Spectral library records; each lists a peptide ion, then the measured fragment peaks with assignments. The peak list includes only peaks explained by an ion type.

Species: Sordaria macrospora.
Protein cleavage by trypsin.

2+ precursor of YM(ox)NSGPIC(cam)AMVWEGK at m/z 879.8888
129.102 163 y1-18
136.076 607 immonium Y
147.113 73 y1
159.092 129 immonium W
202.083 106 internal NS
204.134 587 y2
247.108 148 b2-64
262.085 110 internal M(ox)N
311.106 653 b2
315.165 212 y3-18
316.127 51 internal WE
333.177 260 y3
361.151 126 b3-64
363.113 51 internal C(cam)AM
425.149 167 b3
442.213 40 internal PIC(cam)A
462.183 63 internal C(cam)AMV
494.168 58 b4-18
512.180 138 b4
519.256 980 y4
552.173 37 b5-17
573.253 89 internal PIC(cam)AM
618.326 452 y5
624.300 58 y11^2
672.322 59 internal PIC(cam)AMV
715.344 44 b7-64
749.364 322 y6
762.307 49 b7-17
820.400 312 y7
980.432 759 y8
1010.413 34 b9
1093.505 62 y9
1190.570 811 y10
1240.523 47 b11
1247.596 999 y11
1334.620 440 y12
1448.666 745 y13
Reliability: 99%